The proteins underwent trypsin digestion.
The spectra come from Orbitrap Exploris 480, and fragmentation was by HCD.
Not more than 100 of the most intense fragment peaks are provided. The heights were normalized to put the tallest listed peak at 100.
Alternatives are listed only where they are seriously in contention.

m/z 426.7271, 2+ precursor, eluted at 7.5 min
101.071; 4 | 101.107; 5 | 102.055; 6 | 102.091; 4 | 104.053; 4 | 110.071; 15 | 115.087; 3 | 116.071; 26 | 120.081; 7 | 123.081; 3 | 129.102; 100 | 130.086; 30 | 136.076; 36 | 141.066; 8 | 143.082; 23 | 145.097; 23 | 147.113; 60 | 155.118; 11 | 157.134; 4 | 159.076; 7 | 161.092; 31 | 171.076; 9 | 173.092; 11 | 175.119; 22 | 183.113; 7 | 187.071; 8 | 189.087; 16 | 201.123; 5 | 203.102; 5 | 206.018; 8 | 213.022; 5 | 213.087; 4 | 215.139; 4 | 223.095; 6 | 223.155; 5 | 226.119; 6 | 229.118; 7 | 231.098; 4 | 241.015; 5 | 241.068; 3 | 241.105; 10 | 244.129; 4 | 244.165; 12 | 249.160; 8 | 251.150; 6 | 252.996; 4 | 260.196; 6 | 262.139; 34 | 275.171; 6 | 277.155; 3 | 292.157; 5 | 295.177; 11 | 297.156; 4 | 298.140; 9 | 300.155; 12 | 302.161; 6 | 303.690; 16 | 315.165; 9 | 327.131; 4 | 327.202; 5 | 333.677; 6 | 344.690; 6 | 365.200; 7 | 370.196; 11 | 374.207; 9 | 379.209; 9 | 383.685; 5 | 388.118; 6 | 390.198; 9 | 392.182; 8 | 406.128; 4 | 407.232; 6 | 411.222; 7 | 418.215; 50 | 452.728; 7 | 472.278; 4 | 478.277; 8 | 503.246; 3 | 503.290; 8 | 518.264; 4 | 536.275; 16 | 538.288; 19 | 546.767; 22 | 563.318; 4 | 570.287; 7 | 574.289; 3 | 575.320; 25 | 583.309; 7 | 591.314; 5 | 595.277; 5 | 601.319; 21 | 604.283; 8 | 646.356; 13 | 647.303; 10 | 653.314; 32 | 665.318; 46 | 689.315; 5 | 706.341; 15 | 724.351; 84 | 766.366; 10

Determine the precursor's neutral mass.
Mass (neutral) 851.440 Da, computed as (m/z − 1.00728) × 2.

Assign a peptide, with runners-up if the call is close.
{"KADLYDK": 0.99}

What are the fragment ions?
147.113 (y1), 262.139 (y2), 538.288 (y4), 653.314 (y5), 724.351 (y6), 315.165 (b3), 591.314 (b5), 706.341 (b6), 129.102 (y1-H2O), 130.086 (y1-NH3), 244.129 (y2-H2O), 183.113 (b2-NH3), 297.156 (b3-H2O), 298.140 (b3-NH3), 411.222 (b4-NH3), 574.289 (b5-NH3), 689.315 (b6-NH3), 101.107 (a1), 563.318 (a5), 418.215 (precursor-NH3++), 300.155 (internal ADL), 392.182 (internal DLY), 136.076 (immonium Y)

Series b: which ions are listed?
b3, b5 and b6.

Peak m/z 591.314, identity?
m/z 591.314 is labelled b5, which refers to the first 5 residues (KADLY), charge 1+.